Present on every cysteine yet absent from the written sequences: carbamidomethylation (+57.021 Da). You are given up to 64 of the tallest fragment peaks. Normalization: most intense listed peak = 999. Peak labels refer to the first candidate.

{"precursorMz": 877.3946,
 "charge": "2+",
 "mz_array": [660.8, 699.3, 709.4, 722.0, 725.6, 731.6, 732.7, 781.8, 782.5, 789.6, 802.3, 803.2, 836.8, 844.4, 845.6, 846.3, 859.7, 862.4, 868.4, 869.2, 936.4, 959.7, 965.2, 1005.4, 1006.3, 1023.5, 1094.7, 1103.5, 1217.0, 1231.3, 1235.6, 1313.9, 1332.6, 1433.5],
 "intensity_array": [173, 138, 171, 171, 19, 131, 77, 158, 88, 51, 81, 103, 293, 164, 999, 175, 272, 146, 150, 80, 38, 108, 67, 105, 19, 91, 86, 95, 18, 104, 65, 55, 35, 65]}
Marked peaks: 789.6 -> y6, 802.3 -> b8, 868.4 -> prec-H2O^2, 1023.5 -> y8, 1094.7 -> b10, 1231.3 -> b11, 1235.6 -> y10, 1332.6 -> b12
Candidates:
* SSTSRPDAYEHTQM[+15.9949]K, 99%
Mods: oxidation on M14
Mass error: +0.5 ppm
Backbone bonds with an ion: 7 of 14
From protein: B-cell receptor-associated protein 29 (BCAP29, Q9UHQ4)
Organism: Homo sapiens
Measured neutral mass: 1752.775 Da
Stretches of unproven order: S1-R5, P6-D7, Q13-K15

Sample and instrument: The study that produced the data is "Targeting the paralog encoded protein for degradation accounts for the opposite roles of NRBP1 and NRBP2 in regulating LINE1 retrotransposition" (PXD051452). Species sampled: Homo sapiens. Conditions of this sample: strain: MCF-7; material: cells; extract: immunoprecipitate, in-gel trypsin digest. Enzymatic digestion was performed using trypsin. MS2 resolution: low (0.5 m/z tolerance).